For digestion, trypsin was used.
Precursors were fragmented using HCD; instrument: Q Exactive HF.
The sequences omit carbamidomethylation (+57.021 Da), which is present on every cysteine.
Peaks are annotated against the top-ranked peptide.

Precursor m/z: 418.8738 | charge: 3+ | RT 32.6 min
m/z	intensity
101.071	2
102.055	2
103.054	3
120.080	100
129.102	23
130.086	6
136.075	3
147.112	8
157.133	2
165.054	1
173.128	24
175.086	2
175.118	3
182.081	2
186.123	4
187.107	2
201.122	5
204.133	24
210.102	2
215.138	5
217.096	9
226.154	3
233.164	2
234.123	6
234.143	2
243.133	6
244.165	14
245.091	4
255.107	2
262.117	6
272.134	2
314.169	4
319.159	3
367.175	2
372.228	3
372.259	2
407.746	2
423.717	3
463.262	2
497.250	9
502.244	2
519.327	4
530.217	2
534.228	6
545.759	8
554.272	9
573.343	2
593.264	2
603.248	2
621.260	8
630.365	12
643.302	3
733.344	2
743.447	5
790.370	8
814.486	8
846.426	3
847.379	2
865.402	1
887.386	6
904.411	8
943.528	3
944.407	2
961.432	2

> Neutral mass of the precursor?
From (m/z − 1.00728) × 3 we get 1253.600 Da.

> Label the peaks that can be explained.
y1 147.112, y2 204.133, y3 319.159, y6 733.344, y6++ 367.175, y7 846.426, y7++ 423.717, y8++ 497.250, y9++ 554.272, b2 262.117, y1-H2O 129.102, y1-NH3 130.086, y2-H2O 186.123, y2-NH3 187.107, y9-NH3++ 545.759, b2-NH3 245.091, a2 234.123, REED internal 530.217, immonium E 102.055, immonium F 120.080

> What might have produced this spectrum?
FNFLREEDGK
Confidence: confident
Also possible: none found

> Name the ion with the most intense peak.
m/z 120.080 is identified as immonium F, representing the immonium ion of phenylalanine.